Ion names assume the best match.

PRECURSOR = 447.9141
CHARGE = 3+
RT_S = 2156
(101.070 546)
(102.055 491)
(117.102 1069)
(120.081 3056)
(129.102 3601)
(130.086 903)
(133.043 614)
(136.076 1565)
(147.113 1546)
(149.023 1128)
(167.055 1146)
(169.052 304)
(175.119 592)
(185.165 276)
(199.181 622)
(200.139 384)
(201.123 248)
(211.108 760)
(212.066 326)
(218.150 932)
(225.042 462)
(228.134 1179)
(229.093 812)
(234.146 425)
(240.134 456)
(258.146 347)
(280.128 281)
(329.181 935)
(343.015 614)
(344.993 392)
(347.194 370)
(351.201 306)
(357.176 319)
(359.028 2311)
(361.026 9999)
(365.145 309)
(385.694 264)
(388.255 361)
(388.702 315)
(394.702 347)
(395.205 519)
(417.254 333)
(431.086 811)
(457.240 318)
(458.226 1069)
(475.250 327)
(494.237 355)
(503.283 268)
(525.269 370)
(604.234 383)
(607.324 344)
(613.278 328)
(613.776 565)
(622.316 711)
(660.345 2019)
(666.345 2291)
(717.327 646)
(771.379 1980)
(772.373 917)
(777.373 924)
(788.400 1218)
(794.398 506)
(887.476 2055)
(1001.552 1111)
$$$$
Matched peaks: 101.07 imm. Q; 175.12 y1; 212.07 b2-NH3; 229.09 b2; 385.69 y7-H2O++; 394.70 y7++; 417.25 y3; 660.35 y6; 771.38 y7-NH3; 788.40 y7; 887.48 y8
Possible sequences:
- NNLIVQGADNKR [99%]
PTMs: none
Calculated mass: 1340.7161 Da
Bonds covered: 6 of 11
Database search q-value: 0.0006
Observed mass: 1340.720 Da
Residues whose order the peaks leave open: G7-D9, N10-K11
Another precursor seems to contribute: IKEAC[+57.0215]DFQEAK, charge 3, m/z 446.88; its peaks: 147.11 y1; 218.15 y2; 347.19 y3; 475.25 y4; 622.32 y5; 717.33 b6

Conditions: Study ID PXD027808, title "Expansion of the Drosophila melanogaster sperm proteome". Source organism: Drosophila melanogaster. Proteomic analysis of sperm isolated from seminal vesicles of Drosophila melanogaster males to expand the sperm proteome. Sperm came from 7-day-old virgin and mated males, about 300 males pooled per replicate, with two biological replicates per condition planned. Recorded for this sample: strain: w1118; material: sperm from seminal vesicles; time: 7 days old; medium: cornmeal medium. Digestion of the proteins employed trypsin. Instrument | Q Exactive.